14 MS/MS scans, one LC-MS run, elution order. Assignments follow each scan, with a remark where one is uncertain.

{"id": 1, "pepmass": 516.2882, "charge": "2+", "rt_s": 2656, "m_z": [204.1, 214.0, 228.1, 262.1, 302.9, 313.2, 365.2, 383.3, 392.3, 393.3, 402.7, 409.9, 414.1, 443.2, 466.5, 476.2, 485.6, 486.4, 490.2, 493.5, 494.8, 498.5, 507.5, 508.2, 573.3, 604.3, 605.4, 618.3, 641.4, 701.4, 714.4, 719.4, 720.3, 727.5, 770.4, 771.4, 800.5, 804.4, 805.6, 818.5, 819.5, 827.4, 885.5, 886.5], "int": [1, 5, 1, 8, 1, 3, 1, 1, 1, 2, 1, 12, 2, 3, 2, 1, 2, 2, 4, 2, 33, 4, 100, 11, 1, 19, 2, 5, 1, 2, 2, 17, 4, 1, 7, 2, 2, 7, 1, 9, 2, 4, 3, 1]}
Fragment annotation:
  507.5 precursor-H2O^2
  719.4 y6
  409.9 y7^2
  508.2 precursor-NH3^2
  818.5 y7
  262.1 y2
  770.4 b7
  214.0 b2
  618.3 y5
  490.2 y4
  720.3 y6 M+1
  313.2 b3
  885.5 b8
  443.2 b8^2
  701.4 y6-H2O
  414.1 b4
  466.5 y8^2
  819.5 y7 M+1
  771.4 b7 M+1
  886.5 b8 M+1
  641.4 b6
Putative peptide: [Carbamyl]-GIVTKVEDK
Assignment confidence: 80%

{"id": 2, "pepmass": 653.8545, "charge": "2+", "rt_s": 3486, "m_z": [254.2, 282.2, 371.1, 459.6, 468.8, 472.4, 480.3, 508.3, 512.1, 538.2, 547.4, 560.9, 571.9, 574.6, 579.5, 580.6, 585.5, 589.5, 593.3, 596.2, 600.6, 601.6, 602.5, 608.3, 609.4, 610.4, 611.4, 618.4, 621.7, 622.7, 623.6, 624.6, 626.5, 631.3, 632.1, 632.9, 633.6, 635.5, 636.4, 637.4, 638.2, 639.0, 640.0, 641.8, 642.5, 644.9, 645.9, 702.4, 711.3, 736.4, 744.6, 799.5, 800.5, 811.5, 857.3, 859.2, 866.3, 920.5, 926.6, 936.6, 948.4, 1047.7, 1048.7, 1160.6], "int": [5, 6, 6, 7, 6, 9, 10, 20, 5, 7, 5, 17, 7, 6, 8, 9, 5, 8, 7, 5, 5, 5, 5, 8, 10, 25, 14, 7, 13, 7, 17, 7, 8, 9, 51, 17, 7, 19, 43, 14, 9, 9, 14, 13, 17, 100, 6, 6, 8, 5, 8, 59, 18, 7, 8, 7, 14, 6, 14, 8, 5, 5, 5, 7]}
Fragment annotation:
  644.9 precursor-H2O^2
  799.5 y7
  508.3 b5
  800.5 y7 M+1
  480.3 a5
  472.4 y4
  936.6 y8
  468.8 y8^2
  920.5 a9
  371.1 b4
  948.4 b9
  1047.7 b10
Putative peptide: GAEIHPN[Deamidated]DIVIK
Assignment confidence: 95%

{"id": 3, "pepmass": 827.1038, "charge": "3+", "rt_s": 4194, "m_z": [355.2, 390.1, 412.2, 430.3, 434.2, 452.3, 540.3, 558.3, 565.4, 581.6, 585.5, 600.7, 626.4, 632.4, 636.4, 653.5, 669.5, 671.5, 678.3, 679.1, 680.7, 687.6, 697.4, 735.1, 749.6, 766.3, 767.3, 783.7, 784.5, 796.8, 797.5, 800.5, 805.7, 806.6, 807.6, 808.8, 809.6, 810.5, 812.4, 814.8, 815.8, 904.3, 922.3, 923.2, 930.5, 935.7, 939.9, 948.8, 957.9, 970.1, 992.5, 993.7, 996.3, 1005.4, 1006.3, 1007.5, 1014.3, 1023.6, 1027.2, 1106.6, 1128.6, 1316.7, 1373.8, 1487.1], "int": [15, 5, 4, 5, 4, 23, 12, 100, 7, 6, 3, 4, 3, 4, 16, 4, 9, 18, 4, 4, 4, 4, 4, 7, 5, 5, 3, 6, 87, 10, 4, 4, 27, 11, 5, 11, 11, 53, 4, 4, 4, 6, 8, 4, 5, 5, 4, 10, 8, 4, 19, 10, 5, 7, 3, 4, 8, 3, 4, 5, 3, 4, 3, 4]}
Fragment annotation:
  452.3 y4
  992.5 y10
  636.4 y6
  355.2 y3
  993.7 y10 M+1
  948.8 b19-H2O^2 or b19-NH3^2
  669.5 a6
  1014.3 b20^2
  922.3 b18^2
  957.9 b19^2
  565.4 y5
  749.6 y7
  935.7 y9
  632.4 y13^2
  687.6 b13^2
  1316.7 b12
  697.4 b6
  1128.6 b10
Putative peptide: EAILNRESQSSTGIGEGIAIPHAK via the M+1 peak
Assignment confidence: 99%

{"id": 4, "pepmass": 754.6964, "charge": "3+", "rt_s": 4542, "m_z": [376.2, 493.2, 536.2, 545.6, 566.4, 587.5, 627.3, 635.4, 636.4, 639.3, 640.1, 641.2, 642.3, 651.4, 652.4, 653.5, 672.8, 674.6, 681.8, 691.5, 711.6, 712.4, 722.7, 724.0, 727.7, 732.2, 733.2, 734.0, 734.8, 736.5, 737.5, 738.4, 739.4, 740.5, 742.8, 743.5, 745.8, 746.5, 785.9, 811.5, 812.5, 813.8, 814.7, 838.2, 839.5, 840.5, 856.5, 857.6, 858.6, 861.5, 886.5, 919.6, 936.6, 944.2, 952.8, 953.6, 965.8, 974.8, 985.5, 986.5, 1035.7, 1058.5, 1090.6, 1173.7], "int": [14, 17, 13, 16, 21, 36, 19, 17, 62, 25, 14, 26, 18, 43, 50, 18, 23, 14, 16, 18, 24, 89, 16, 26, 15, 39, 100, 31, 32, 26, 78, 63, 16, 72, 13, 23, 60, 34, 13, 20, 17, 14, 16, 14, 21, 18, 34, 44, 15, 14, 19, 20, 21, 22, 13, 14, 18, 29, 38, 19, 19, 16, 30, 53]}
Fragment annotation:
  636.4 y5
  745.8 y12^2
  985.5 b9
  974.8 y17^2
  639.3 y10^2
  944.2 b16^2
  986.5 b9 M+1
  1035.7 y8
  886.5 b8
  493.2 b9^2
  1058.5 b18^2
  813.8 b14^2
  838.2 y14^2
  376.2 y3
Putative peptide: WQEGSSPNVLENK[Carbamyl]NPYTQK
Assignment confidence: 85%

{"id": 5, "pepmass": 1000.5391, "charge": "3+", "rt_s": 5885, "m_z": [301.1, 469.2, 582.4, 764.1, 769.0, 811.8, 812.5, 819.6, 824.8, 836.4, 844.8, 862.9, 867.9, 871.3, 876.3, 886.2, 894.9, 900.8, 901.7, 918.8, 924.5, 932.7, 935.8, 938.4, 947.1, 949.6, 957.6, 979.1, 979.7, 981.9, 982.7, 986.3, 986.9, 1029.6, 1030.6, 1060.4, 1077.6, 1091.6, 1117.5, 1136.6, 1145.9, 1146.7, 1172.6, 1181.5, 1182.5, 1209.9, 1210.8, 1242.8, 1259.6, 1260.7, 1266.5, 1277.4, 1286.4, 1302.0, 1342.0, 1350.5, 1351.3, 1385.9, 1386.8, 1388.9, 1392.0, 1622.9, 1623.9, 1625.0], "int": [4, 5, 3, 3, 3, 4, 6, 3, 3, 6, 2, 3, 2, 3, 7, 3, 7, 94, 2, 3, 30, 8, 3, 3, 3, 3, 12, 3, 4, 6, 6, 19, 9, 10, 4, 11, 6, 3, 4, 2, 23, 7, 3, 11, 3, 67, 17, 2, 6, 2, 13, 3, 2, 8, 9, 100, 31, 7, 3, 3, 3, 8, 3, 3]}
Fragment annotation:
  1350.5 y27^2
  900.8 y27^3
  1209.9 y24^2
  924.5 y28^3
  1145.9 y22^2
  986.3 b20^2
  1266.5 y25^2
  957.6 y29^3
  1181.5 y23^2
  1060.4 y20^2
  1029.6 y10
  1622.9 y15
  1302.0 y26^2
  1385.9 y28^2
  1259.6 y12
  469.2 b5
  1030.6 y10 M+1
  301.1 b3
  1623.9 y15 M+1
  1392.0 b28^2
  819.6 y8
  1388.9 y13
  938.4 b11
  935.8 b19^2
  582.4 b6
  1136.6 b13
  1242.8 y12-NH3
  1260.7 y12 M+1
Putative peptide: [Carbamyl]-SVAPALGAGNGVVLKPHEETPIC[Carbamidomethyl]GGTLIAK
Assignment confidence: 85%

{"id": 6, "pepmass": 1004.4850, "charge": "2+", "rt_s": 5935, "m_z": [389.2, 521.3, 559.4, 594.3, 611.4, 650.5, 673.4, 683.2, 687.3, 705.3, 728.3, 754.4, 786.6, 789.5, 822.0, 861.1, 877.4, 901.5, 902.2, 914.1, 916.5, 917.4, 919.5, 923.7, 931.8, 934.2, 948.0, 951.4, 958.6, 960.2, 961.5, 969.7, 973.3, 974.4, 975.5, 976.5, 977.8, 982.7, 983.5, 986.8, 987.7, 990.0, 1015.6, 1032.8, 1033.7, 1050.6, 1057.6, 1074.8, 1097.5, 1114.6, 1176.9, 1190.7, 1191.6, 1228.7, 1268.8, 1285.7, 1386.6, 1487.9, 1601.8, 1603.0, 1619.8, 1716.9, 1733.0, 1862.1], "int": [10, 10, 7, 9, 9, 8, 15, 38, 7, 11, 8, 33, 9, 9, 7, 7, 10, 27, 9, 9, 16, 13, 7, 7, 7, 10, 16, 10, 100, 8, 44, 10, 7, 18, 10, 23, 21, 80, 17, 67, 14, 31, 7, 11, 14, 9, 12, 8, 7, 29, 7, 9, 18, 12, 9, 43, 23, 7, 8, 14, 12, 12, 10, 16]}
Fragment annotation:
  958.6 y9
  1285.7 y13
  1114.6 y11
  901.5 y8
  1386.6 y14
  1862.1 b18
  673.4 y6
  1603.0 y16
  1619.8 b16
  1716.9 y17
  1228.7 y12
  1057.6 y10
  705.3 b6-H2O
  951.4 b9
  521.3 b4
  877.4 b8-NH3
  389.2 y3 or b3-NH3
  786.6 y7
  594.3 a5
  1050.6 b10
  1601.8 b16-H2O
  1097.5 y11-NH3
  559.4 y5
  1487.9 y15
  923.7 y18-H2O^2
Putative peptide: [Carbamidomethyl]-SFNDTTGNGVGDLNGIIEK
Assignment confidence: 45%

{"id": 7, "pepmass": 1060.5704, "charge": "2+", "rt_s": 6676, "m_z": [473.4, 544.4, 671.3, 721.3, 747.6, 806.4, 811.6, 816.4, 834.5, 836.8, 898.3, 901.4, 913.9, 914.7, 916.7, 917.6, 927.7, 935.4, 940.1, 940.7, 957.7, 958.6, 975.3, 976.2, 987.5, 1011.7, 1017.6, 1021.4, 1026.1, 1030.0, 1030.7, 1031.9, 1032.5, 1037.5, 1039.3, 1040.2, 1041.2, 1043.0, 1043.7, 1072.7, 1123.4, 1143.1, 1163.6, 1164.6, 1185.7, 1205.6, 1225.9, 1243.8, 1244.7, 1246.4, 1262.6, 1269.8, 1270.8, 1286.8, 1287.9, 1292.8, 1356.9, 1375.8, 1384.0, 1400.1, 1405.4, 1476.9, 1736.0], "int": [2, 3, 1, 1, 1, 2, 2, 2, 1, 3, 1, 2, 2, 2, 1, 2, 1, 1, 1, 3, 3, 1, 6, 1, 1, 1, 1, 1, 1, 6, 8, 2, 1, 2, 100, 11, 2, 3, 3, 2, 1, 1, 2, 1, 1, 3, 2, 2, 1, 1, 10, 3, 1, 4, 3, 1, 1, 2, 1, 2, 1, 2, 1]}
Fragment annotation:
  1030.7 b9-H2O
  1286.8 y11
  544.4 y5
  1269.8 y11-NH3
  1287.9 y11 M+1
  940.7 y8-NH3
  957.7 y8
  473.4 y4
  806.4 a7
  917.6 b8-H2O
  1031.9 b9-H2O M+1
  958.6 y8 M+1
  1270.8 y11-NH3 M+1
Putative peptide: YLEGEEITIDELK[Carbamyl]AGIRK
Assignment confidence: 90%

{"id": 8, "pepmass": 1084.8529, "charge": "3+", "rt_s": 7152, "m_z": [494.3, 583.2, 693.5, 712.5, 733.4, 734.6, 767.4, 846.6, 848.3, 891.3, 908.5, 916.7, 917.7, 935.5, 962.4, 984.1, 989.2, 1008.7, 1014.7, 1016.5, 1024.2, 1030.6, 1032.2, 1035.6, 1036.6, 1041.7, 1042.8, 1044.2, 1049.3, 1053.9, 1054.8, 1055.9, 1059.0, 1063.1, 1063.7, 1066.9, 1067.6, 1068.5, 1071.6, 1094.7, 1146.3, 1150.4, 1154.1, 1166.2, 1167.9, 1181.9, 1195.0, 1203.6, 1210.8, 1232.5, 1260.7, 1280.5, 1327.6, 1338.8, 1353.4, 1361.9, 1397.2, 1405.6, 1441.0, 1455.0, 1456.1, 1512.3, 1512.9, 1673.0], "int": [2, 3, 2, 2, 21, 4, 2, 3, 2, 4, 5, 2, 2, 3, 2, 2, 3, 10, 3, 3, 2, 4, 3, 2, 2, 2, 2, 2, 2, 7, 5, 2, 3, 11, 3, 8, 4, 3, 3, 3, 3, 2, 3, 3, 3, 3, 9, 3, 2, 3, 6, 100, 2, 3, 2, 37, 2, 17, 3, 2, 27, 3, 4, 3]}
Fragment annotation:
  1280.5 y21^2
  1361.9 y22^2
  1456.1 y24^2
  733.4 y6
  1405.6 y23^2
  1008.7 y25^3
  1195.0 b20-NH3^2 or b20-H2O^2
  1203.6 b20^2
  935.5 b8-H2O
  846.6 y7
  1512.3 y25^2
  693.5 b6
Putative peptide: EVITSYPYFQENPSHVWEQAIPNDPYK via the M+1 peak
Assignment confidence: 65%
Could also be: EVITSYPYFQEN[Deamidated]PSHVWEQAIPNDPYK, probability 15%; EVITSYPYFQENPSHVWEQ[Deamidated]AIPNDPYK, probability 5%
Deamidation and a 13C precursor both add about 1 Da.

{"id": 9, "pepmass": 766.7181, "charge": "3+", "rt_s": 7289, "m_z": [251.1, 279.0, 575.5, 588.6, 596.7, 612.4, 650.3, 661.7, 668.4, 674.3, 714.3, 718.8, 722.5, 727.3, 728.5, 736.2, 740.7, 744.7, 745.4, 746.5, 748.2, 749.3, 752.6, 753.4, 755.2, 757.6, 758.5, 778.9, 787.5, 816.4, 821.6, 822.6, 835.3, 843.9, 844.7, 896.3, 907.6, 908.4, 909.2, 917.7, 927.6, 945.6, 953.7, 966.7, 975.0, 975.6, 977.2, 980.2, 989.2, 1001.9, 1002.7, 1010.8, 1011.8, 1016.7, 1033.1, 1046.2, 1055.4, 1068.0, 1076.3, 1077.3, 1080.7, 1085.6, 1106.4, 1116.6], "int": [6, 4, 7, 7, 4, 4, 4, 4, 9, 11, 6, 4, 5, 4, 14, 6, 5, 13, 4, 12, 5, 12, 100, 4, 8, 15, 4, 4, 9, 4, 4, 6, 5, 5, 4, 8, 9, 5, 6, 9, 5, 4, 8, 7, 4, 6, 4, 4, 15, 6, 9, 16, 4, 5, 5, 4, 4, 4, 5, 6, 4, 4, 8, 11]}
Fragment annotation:
  752.6 b12^2
  1010.8 y16^2
  728.5 y17^3
  674.3 y16^3
  917.7 y14^2
  787.5 y12^2
  1106.4 b9
  251.1 a2
  1033.1 b16^2
  843.9 y13^2
  279.0 b2
Putative peptide: DYADFLHEDLK[Carbamyl]IREYISK
Assignment confidence: 80%

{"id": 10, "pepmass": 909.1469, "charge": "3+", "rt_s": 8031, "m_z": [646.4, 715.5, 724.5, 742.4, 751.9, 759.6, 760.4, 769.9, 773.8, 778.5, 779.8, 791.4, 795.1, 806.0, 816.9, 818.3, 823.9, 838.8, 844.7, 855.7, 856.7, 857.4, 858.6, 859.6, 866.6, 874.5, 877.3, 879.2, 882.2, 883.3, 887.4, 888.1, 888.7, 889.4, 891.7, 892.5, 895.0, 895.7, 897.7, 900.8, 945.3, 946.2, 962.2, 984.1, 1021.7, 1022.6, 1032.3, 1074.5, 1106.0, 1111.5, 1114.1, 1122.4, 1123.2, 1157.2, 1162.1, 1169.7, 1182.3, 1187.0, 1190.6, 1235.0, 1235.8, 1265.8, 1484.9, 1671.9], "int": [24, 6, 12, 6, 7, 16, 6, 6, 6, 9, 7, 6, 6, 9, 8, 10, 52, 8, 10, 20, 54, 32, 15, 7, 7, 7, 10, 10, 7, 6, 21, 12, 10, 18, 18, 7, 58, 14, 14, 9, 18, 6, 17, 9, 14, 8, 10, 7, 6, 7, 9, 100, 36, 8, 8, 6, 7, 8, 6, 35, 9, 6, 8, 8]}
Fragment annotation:
  1122.4 y19^2
  856.7 y22^3
  823.9 y21^3
  1235.0 y21^2
  646.4 y6
  945.3 y16^2
  759.6 y7
  1021.7 y9
  888.7 y15^2
  984.1 b16^2
  1022.6 y9 M+1
  1190.6 b20^2
  760.4 y7 M+1
  791.4 y20^3
Putative peptide: [Carbamyl]-DVPKPQEIREILNEYVIGQDQAK
Assignment confidence: 30%

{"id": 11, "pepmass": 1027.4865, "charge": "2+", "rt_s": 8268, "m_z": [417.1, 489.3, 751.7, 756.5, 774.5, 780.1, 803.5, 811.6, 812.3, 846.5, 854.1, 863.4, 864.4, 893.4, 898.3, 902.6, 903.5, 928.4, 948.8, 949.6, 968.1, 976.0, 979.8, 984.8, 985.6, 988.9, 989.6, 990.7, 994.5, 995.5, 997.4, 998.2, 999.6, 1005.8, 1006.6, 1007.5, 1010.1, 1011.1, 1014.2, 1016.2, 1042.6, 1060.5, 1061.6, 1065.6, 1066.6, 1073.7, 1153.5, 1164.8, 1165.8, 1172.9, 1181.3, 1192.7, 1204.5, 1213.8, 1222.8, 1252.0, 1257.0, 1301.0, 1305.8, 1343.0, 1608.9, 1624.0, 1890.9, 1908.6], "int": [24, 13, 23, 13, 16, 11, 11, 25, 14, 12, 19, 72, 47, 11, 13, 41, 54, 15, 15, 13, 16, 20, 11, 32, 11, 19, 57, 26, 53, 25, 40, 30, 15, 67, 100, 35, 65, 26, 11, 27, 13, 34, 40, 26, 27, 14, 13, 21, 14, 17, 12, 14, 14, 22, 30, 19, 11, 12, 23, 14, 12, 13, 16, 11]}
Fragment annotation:
  863.4 b7
  989.6 y9
  994.5 b8
  864.4 b7 M+1
  902.6 y8
  1060.5 y10
  990.7 y9 M+1
  1065.6 b9
  995.5 b8 M+1
  1890.9 b17-NH3
  1042.6 y10-H2O
  846.5 b7-NH3
Putative peptide: [Carbamyl]-SNYDLNLMASPGDEMLIK
Assignment confidence: 35%

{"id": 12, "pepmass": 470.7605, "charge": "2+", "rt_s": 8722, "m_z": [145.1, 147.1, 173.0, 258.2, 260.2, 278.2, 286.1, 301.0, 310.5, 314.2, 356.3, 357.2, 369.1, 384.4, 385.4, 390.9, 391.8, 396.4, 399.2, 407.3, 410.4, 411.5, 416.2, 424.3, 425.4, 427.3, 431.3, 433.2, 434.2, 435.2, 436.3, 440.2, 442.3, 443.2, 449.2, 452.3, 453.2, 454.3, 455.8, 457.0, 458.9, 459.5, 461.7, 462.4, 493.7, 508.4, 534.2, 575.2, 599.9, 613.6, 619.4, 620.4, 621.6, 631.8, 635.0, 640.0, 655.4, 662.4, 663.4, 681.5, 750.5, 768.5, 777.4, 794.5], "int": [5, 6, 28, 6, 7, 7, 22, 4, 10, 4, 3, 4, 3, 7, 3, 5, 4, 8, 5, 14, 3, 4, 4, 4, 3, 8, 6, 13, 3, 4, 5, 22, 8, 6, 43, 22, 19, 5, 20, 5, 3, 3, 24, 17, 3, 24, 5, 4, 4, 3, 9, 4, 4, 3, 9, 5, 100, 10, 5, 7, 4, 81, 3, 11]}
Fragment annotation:
  655.4 y5
  768.5 y6
  173.0 b1
  508.4 y4
  461.7 precursor-H2O^2
  286.1 b2
  407.3 y3
  433.2 b3
  794.5 b6
  681.5 b5
  260.2 y2
  258.2 a2
  145.1 a1
  750.5 y6-H2O
  434.2 b3 M+1
Putative peptide: [Carbamyl]-EIFTFLK
Assignment confidence: 90%

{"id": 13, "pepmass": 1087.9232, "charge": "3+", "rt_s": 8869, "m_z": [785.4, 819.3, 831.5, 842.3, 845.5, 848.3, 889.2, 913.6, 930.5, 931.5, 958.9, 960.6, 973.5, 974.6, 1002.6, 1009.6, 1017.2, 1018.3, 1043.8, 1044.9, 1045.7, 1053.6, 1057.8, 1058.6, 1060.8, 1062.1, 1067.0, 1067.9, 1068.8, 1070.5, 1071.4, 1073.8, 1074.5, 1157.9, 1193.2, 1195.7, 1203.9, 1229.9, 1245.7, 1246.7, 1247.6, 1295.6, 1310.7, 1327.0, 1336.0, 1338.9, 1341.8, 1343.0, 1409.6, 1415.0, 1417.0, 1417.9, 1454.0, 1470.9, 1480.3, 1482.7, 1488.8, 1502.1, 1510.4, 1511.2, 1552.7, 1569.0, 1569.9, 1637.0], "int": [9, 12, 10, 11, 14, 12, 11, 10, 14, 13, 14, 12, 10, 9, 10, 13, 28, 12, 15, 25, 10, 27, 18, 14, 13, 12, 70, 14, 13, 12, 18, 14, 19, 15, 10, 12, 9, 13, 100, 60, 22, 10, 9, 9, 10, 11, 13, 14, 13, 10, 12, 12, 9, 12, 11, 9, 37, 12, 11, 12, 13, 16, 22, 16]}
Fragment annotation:
  1245.7 y11
  1246.7 y11 M+1
  1057.8 b20^2
  1569.0 b15
  1637.0 y14
  1043.8 b10
  1157.9 b11 or y21-H2O^2
  930.5 b9
  1341.8 b13
  1417.0 y12
  1417.9 y12 M+1
  960.6 y8
  842.3 b17^2
  831.5 b8
Putative peptide: LALQNAGYVINAIQVGGYK[Carbamyl]PSTVIDFEIPK
Assignment confidence: 40%

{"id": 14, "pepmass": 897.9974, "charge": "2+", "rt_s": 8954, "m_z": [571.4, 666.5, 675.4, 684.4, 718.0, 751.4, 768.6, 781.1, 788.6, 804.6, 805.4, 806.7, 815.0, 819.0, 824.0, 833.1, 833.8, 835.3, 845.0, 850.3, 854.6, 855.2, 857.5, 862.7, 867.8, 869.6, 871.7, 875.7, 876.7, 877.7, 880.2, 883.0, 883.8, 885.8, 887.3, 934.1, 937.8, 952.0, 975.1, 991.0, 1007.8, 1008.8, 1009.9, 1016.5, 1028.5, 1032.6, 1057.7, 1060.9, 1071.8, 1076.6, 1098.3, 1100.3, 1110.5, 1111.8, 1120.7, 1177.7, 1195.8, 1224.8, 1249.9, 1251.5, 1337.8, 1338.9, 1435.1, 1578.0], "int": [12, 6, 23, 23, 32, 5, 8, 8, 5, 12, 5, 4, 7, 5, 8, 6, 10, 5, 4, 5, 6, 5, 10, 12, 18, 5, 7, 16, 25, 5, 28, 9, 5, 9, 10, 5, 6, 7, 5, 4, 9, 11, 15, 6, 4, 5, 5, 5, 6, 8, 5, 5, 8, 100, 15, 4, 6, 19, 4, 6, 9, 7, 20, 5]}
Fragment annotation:
  1111.8 y11
  718.0 y14^2
  876.7 b8-H2O
  684.4 b6
  675.4 y7
  1435.1 y14
  1224.8 y12
  1120.7 b10
  571.4 b5
  1007.8 b9
  1337.8 y13
  824.0 y16-H2O^2
  768.6 y15^2
  1338.9 y13 M+1
  666.5 b6-H2O
  833.1 y16^2
  788.6 y8
  1578.0 b15
  877.7 b8-H2O M+1
  1177.7 b11
Putative peptide: [Carbamyl]-SETPILPILIGDEGVAK
Assignment confidence: 85%

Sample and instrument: Derived from Bacillus subtilis subsp. subtilis str. 168. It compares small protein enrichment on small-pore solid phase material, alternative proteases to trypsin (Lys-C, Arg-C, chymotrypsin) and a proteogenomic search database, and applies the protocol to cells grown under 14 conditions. The sample was digested using trypsin. The spectra were recorded with CID fragmentation. Fragment m/z values are accurate only to about 0.5.